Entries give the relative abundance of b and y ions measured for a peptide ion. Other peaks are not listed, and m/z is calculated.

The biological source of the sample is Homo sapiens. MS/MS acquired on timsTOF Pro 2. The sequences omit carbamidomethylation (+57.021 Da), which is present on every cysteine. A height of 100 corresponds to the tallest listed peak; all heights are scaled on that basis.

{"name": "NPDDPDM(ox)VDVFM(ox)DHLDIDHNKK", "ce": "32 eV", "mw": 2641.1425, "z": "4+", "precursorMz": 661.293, "peaks": [[275.208,31,"y2"],[389.251,26,"y3"],[442.157,34,"b4"],[526.310,28,"y4"],[539.210,19,"b5"],[617.812,64,"y10^2+"],[641.337,24,"y5"],[654.237,69,"b6"],[691.330,25,"y11^2+"],[754.421,23,"y6"],[764.864,100,"y12^2+"],[801.272,77,"b7"],[814.398,45,"y13^2+"],[869.448,18,"y7"],[871.912,42,"y14^2+"],[900.340,37,"b8"],[921.446,34,"y15^2+"],[982.532,23,"y8"],[994.964,57,"y16^2+"],[1015.367,20,"b9"],[1058.927,14,"b18^2+"],[1101.004,10,"y18^2+"],[1114.436,9,"b10"],[1119.591,18,"y9"],[1381.653,11,"y11"]]}

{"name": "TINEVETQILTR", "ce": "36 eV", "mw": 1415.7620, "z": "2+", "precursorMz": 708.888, "peaks": [[276.167,36,"y2"],[329.182,36,"b3"],[389.251,56,"y3"],[458.225,58,"b4"],[502.335,100,"y4"],[557.293,40,"b5"],[630.393,39,"y5"],[686.336,35,"b6"],[731.441,71,"y6"],[787.383,30,"b7"],[860.484,85,"y7"],[915.442,30,"b8"],[959.552,42,"y8"],[1028.526,27,"b9"],[1088.595,32,"y9"],[1202.638,35,"y10"]]}

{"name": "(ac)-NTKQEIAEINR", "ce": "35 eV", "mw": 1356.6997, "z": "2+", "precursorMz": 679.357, "peaks": [[258.108,45,"b2"],[289.162,23,"y2"],[386.203,25,"b3"],[402.246,42,"y3"],[514.262,35,"b4"],[531.289,48,"y4"],[602.326,59,"y5"],[643.305,27,"b5"],[715.410,64,"y6"],[756.389,35,"b6"],[827.426,12,"b7"],[844.452,95,"y7"],[956.468,24,"b8"],[972.511,100,"y8"],[1069.552,13,"b9"],[1183.595,18,"b10"]]}